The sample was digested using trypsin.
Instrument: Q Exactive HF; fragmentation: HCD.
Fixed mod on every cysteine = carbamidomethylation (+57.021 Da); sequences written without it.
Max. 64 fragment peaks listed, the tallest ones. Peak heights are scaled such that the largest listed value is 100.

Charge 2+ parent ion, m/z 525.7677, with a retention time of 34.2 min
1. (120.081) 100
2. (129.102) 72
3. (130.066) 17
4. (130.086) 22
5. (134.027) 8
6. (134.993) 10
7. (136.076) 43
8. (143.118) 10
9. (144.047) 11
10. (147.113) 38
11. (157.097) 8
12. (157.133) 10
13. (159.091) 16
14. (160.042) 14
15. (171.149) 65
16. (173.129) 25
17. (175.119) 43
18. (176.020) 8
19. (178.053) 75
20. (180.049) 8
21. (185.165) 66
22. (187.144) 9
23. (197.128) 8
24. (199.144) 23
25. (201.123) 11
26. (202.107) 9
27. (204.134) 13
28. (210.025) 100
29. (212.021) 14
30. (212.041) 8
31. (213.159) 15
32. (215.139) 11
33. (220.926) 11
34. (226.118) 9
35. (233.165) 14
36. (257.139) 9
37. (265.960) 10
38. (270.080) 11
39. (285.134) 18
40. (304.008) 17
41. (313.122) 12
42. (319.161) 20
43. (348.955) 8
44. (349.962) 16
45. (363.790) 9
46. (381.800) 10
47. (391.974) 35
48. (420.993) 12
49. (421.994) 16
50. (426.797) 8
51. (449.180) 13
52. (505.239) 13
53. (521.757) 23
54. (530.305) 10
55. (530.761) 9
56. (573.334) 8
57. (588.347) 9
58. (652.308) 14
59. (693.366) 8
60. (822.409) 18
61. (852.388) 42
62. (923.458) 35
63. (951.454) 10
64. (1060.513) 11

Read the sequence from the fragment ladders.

From precursor m/z 525.7677 and charge 2+, the neutral mass comes to 1049.521 Da.

From the C-terminus, the y series, with water plus one proton (19.018) as its origin:
y1 147.113: +128.095 = K
y2 204.134: +57.021 = G
y3 319.161: +115.027 = D
y4 505.239: +186.078 = W
y5 652.308: +147.069 = F
y7 852.388: +200.080 = a mass that would fit A + E
y8 951.454: +99.066 = V
MH+ - last y ion: 99.07 = V

That gives VV<200.080>FWDGK; these steps do not settle the rest.

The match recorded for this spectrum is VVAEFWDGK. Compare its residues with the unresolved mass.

AE accounts for the 200.080 gap (calc. 200.080).
The whole peptide comes to 1049.518 Da, against 1049.521 measured.

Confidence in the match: confident, 99%
Peak assignments: 120.081 -> imm F | 129.102 -> y1-H2O | 130.086 -> y1-NH3 | 147.113 -> y1 | 159.091 -> imm W | 171.149 -> a2 | 199.144 -> b2 | 204.134 -> y2 | 319.161 -> y3 | 449.180 -> int. FWD | 505.239 -> y4 | 652.308 -> y5 | 852.388 -> y7 | 951.454 -> y8
Probable second peptide in the scan: LVGVFHTEYGALNR [z=3] - 175.119 -> y1 | 213.159 -> b2 | 530.305 -> y5 | 693.366 -> y6 | 822.409 -> y7 | 923.458 -> y8 | 1060.513 -> y9